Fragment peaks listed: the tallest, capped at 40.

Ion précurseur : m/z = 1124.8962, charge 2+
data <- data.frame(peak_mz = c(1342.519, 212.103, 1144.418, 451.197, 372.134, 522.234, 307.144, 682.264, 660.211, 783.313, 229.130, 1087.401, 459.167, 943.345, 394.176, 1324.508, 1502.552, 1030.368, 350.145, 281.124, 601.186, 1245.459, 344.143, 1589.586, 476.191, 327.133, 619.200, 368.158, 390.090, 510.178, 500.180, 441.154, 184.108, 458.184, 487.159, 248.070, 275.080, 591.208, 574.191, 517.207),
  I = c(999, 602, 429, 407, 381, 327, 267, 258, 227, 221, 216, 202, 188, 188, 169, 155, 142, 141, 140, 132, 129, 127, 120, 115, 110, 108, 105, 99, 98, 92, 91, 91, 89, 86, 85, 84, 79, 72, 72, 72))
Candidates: {"[+42.0106]-MDPNC[+57.0215]SC[+57.0215]PTGGSC[+57.0215]TC[+57.0215]AGSC[+57.0215]K": "very strong, 99%"}
Modified residues: acetylation on the N-terminus, carbamidomethylation on C5, carbamidomethylation on C7, carbamidomethylation on C13, carbamidomethylation on C15 and carbamidomethylation on C19
Monoisotopic mass: 2247.7782 Da
Precursor error: -0.1 ppm
Intensity explained: 80%
Bonds covered: 15 of 19
Order taken from the database: M1-N4, C19-K20
Annotated peaks: internal-PN-CO at 184.108, internal-PN at 212.103, internal-C[+57.0215]S at 248.070, internal-NC[+57.0215] at 275.080, y2+ at 307.144, internal-DPN at 327.133, internal-PNC[+57.0215] at 372.134, y3+ at 394.176, y4+ at 451.197, internal-PNC[+57.0215]S at 459.167, internal-DPNC[+57.0215] at 487.159, b4+ at 500.180, y5+ at 522.234, internal-PNC[+57.0215]SC[+57.0215] at 619.200, b5+ at 660.211, y6+ at 682.264, y7+ at 783.313, y8+ at 943.345, y9+ at 1030.368, y10+ at 1087.401, y11+ at 1144.418, y12+ at 1245.459, y13-H2O+ at 1324.508, y13+ at 1342.519, y14+ at 1502.552, y15+ at 1589.586

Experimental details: Derived from Equus caballus. The peptides come from proteins digested with trypsin. The method of fragmentation was HCD.